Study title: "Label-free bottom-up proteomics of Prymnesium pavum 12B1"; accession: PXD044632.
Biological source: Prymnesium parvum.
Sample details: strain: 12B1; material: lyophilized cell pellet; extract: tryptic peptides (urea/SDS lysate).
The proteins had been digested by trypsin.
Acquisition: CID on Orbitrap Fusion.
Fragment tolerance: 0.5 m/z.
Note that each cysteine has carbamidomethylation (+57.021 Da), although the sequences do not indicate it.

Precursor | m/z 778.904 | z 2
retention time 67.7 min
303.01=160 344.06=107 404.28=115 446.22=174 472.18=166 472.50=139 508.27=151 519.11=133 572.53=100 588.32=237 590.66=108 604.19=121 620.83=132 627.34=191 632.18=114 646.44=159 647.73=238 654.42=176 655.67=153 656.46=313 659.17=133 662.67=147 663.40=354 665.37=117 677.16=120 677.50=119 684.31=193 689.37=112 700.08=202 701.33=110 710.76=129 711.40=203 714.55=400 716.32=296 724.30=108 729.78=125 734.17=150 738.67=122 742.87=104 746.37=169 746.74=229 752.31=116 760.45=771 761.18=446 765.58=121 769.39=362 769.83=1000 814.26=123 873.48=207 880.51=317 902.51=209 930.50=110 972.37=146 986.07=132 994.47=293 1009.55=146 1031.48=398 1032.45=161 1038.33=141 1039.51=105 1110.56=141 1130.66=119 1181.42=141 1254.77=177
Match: VYLGDEPVGGPAVQR - secure
Modified residues: none; Elemental formula: C69H109N19O22; Theoretical neutral mass: 1555.7995 Da; Share of listed intensity explained: 21%; Bonds covered: 5 of 14; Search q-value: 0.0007; Observed mass: 1555.793 Da; Order not fixed by the main ion series: V1-D5, P7-V8, G10-V13, Q14-R15
Explained peaks:
627.34: y6
684.31: y7 +G
880.51: y9 +PV
1009.55: y10 +E
873.48: b8
930.50: b9 +G
1254.77: b13
746.37: a7
902.51: a9
769.83: p-H2O++